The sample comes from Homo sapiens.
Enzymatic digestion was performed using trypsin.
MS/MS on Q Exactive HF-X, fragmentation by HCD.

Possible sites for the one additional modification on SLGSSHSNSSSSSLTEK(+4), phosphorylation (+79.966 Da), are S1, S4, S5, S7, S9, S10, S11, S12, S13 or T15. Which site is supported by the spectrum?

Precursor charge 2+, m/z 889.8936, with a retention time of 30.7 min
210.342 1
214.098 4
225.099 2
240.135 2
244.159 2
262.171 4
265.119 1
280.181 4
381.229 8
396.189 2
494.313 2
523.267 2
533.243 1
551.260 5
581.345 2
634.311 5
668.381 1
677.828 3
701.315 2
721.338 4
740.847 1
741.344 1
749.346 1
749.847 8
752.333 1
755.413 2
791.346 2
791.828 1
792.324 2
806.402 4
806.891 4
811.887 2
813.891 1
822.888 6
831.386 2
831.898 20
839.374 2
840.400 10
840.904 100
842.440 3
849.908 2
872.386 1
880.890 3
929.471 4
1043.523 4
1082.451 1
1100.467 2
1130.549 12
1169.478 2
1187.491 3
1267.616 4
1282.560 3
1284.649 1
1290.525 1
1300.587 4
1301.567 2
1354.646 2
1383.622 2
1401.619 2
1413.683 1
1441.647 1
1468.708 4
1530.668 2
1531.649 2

y14++ at 721.338, y15++ at 749.847 and y16++ at 806.402 can be matched with the modification on S1, but not with it on S4. Placement on S1 fits y14++ at 721.338, y15++ at 749.847 and y16++ at 806.402; placement on S5 does not. S1 fits y12++ at 634.311, y15++ at 749.847 and y11 at 1130.549; the alternative, S7, fails to. The site of modification is S1; the peptide is S(ph)LGSSHSNSSSSSLTEK(+4).

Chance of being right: 99%
Identified fragments: 225.10 is internal SH, 240.14 is b3-H3PO4, 262.17 is y2-H2O, 280.18 is y2, 381.23 is y3, 494.31 is y4, 551.26 is b6-H3PO4, 581.35 is y5, 634.31 is y12++, 668.38 is y6, 677.83 is y13++, 701.32 is b15-H3PO4++, 721.34 is y14++, 740.85 is y15-H2O++, 741.34 is y15-NH3++, 749.85 is y15++, 752.33 is b8-H3PO4, 755.41 is y7, 806.40 is y16++, 839.37 is b9-H3PO4, 840.90 is precursor-H3PO4++, 842.44 is y8, 880.89 is precursor-H2O++, 929.47 is y9, 1043.52 is y10, 1100.47 is b12-H3PO4, 1130.55 is y11, 1187.49 is b13-H3PO4, 1267.62 is y12, 1300.59 is b14-H3PO4, 1354.65 is y13, 1401.62 is b15-H3PO4, 1441.65 is y14, 1530.67 is b16-H3PO4